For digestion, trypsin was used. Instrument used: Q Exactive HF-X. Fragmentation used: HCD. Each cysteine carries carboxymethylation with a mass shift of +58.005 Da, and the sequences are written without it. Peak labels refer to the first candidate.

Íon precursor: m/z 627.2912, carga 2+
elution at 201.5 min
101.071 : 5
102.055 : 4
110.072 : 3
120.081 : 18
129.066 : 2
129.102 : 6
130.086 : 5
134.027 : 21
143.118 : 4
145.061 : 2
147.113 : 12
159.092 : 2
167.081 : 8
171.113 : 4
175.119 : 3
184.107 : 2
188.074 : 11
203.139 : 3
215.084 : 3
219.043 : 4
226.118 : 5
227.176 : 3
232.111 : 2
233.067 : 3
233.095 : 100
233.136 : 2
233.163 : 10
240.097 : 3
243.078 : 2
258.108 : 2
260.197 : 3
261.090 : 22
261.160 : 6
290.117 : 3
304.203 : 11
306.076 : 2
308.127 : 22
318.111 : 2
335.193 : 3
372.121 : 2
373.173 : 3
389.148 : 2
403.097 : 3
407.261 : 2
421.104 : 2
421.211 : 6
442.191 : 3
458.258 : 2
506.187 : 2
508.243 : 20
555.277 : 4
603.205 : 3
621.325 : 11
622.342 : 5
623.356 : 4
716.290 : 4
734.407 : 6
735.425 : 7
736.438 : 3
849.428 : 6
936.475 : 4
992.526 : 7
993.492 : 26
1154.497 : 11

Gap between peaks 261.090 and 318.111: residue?
That is a gap of 57.021, so it matches glycine (G) (residue mass 57.021).

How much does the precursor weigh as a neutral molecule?
By the relation M = (m/z − 1.00728) × 2, M is 1252.568 Da.

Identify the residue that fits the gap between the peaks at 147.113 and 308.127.
Measured gap 161.014 versus residue mass 161.015: a match to cysteine (C) with carboxymethylation.

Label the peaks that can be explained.
233.095: a2
993.492: y9
261.090: b2
308.127: y2
508.243: y4
147.113: y1
1154.497: y10
621.325: y5
734.407: y6
129.102: y1-H2O
421.211: y3
130.086: y1-NH3
219.043: internal CG
936.475: y8
227.176: internal LL
290.117: a3
373.173: internal GSN[+0.9840]L
145.061: internal GS
421.104: internal CGSN[+0.9840]
318.111: b3
243.078: b2-H2O
306.076: internal CGS

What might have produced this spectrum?
1) VCGSN[+0.9840]LLSICK 99%